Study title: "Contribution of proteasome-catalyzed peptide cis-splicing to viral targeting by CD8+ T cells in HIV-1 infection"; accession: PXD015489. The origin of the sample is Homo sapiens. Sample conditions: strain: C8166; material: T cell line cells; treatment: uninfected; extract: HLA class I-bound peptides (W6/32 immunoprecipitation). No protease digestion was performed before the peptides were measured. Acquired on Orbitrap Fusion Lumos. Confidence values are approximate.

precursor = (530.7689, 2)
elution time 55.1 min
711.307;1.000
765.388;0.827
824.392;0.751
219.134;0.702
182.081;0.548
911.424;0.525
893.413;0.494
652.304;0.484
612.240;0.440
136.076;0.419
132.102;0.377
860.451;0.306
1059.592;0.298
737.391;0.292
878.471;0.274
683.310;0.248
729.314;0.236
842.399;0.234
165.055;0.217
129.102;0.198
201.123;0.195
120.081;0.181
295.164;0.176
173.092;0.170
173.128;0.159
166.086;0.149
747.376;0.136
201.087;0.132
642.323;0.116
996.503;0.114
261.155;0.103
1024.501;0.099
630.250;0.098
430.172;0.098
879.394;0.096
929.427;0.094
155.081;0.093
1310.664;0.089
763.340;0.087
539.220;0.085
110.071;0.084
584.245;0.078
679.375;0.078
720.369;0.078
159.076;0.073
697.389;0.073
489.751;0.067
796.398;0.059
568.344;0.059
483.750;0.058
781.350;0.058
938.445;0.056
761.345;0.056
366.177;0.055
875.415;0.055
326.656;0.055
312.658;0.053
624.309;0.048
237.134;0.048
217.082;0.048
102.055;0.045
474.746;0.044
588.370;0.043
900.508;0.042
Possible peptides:
#1 EAYEHVLSL, 99%
Modifications: none | Molecular formula: C48H73N11O16 | Calculated mass: 1059.5237 Da | Precursor mass error: -0.4 ppm | Matched intensity: 49% | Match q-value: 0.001 | Protein's organism: Homo sapiens | Neutral mass: 1059.523 Da | Residues the ladder does not order: E1-A2
Assignments:
- a1+, 102.06
- Imm-H, 110.07
- y1+, 132.10
- Imm-Y, 136.08
- a2+, 173.09
- b2+, 201.09
- y2-H2O+, 201.12
- y2+, 219.13
- HV internal, 237.13
- EHV internal, 366.18
- YEH internal, 430.17
- y5+, 568.34
- b5-H2O+, 612.24
- b5+, 630.25
- y6-H2O+, 679.38
- y6+, 697.39
- b6-H2O+, 711.31
- b6+, 729.31
- b7-H2O+, 824.39
- b7+, 842.40
- y7+, 860.45
- b8-H2O+, 911.42
- b8+, 929.43